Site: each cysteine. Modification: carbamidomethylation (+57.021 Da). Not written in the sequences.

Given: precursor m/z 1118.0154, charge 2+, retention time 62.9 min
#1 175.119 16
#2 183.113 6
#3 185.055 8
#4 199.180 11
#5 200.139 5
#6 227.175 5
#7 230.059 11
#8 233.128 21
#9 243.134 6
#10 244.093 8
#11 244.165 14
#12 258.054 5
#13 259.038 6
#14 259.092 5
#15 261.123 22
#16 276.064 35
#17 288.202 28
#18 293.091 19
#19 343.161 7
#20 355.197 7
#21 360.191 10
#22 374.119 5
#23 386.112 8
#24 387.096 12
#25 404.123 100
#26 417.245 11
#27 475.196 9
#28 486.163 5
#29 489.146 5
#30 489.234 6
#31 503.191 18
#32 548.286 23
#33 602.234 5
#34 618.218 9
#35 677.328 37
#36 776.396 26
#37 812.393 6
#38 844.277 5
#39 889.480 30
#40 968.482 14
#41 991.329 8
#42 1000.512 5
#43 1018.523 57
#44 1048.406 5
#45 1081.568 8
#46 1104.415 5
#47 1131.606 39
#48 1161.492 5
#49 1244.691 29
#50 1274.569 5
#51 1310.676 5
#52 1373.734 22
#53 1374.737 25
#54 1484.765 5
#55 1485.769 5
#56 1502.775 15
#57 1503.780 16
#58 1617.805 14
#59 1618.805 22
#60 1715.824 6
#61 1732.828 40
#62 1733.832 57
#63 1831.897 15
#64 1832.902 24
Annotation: 175.12: y1, 199.18: int(LI-CO), 227.18: int(LI), 243.13: int(EL), 244.09: int(DQ), 258.05: b2-H2O, 259.09: int(EE), 276.06: b2, 343.16: int(DQV), 374.12: int(DEE), 386.11: b3-H2O, 387.10: b3-NH3, 404.12: b3, 417.25: y3, 475.20: a4, 486.16: b4-NH3, 489.15: int(DDEE), 503.19: b4, 548.29: y4, 618.22: b5, 677.33: y5, 776.40: y6, 844.28: b7-H2O, 889.48: y7, 991.33: b8, 1000.51: y8-H2O, 1018.52: y8, 1104.42: b9, 1131.61: y9, 1244.69: y10, 1373.73: y11, 1374.74: y11 13C, 1484.77: y12-H2O, 1485.77: y12-H2O 13C, 1502.78: y12, 1503.78: y12 13C, 1617.81: y13, 1618.81: y13 13C, 1732.83: y14, 1733.83: y14 13C, 1831.90: y15, 1832.90: y15 13C
Top candidate: CDQVDDEELIELVEME(me)VR
Probability correct: 80%
Measured neutral mass: 2234.016 Da

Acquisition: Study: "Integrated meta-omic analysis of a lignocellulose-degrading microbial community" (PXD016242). Sample details: organism: SEM1b microbial consortium (Ruminiclostridium thermocellum, Coprothermobacter proteolyticus, Methanothermobacter thermautotrophicus and others); material: cells from culture; medium: spruce cellulose medium; time: 18 h. Digested with trypsin. Precursors were fragmented using HCD; instrument: Q Exactive.